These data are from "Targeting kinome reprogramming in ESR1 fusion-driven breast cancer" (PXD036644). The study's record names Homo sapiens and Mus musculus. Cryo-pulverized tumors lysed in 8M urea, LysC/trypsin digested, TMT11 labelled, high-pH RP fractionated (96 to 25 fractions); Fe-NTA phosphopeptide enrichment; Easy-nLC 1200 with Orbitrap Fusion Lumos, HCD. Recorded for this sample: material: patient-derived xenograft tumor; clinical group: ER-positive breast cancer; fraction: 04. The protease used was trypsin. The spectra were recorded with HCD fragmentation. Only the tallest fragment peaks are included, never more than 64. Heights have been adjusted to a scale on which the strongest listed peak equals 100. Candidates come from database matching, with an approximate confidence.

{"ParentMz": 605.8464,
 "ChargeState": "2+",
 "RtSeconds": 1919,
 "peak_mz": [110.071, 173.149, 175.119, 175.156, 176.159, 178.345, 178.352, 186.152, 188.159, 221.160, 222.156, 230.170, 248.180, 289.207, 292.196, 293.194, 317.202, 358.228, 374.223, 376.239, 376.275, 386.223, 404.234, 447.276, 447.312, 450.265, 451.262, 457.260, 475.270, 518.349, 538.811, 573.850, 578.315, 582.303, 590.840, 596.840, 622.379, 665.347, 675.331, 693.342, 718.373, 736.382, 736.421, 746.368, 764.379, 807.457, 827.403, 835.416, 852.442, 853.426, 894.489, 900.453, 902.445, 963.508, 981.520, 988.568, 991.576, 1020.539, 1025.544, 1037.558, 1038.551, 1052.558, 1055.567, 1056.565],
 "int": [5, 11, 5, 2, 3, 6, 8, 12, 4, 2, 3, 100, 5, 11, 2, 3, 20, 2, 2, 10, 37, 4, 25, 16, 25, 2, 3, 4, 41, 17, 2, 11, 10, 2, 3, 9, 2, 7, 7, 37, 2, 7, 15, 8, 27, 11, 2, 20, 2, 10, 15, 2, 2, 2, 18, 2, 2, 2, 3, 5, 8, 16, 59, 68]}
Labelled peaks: 376.275 y1 +K(tmt) | 447.312 y2 +A | 518.349 y3 +A | 736.421 y5 +MS | 807.457 y6 +A | 894.489 y7 +S | 317.202 b1 +(tmt)-S | 404.234 b2 +S | 475.270 b3 +A | 693.342 b5 +MS | 764.379 b6 +A | 835.416 b7 +A | 386.223 b2-H2O | 457.260 b3-H2O | 675.331 b5-H2O | 746.368 b6-H2O | 289.207 a1 | 376.239 a2 | 447.276 a3 | 665.347 a5 | 736.382 a6 | 596.840 p-H2O²⁺ | 230.170 tag ion
Possible sequences:
- (tmt)-SSAMSAAK(tmt) [secure, 99%]
PTMs: a TMT 6/10/11-plex tag on the N-terminus and a TMT 6/10/11-plex tag on K8; Molecular formula: C45[13C]8H93N11[15N]2O16S; Precursor mass error: -0.9 ppm; Matched intensity: 60%; Backbone bonds with an ion: 6 of 7; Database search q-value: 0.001; Observed mass: 1209.678 Da; Peptide ends: one end was not made by the enzyme; Residues the ladder does not order: M4-S5